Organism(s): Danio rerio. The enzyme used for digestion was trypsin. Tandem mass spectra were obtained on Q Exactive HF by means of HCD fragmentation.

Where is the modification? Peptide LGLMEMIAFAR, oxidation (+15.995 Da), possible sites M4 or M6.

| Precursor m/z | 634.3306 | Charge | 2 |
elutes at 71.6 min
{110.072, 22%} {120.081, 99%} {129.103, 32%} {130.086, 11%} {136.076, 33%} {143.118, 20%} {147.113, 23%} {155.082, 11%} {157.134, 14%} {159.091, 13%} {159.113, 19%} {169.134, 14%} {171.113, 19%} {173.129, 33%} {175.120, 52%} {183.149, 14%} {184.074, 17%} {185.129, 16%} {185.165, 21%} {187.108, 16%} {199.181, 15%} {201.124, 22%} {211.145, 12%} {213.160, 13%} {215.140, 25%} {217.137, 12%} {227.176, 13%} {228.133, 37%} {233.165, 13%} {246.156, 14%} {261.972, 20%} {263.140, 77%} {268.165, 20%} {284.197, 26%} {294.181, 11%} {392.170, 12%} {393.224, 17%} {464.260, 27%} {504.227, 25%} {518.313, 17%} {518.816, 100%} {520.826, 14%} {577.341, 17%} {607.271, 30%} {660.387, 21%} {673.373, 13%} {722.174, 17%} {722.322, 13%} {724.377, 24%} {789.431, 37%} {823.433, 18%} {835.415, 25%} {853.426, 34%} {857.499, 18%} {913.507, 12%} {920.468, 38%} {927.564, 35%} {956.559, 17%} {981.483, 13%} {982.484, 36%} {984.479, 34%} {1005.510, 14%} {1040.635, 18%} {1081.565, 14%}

The modification is on M6: LGLMEM[Oxidation]IAFAR. y6 at 724.377 and y7 at 853.426 can be explained by M6 but not by M4.

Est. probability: 99%
Explained peaks:
imm. F	120.081
a2	143.118
b2	171.113
y1	175.120
y2	246.156
b3	284.197
y3	393.224
y4	464.260
y5	577.341
y6-CH4SO	660.387
y6	724.377
y7-CH4SO	789.431
y7-H2O	835.415
y7	853.426
y8-CH4SO	920.468
y8	984.479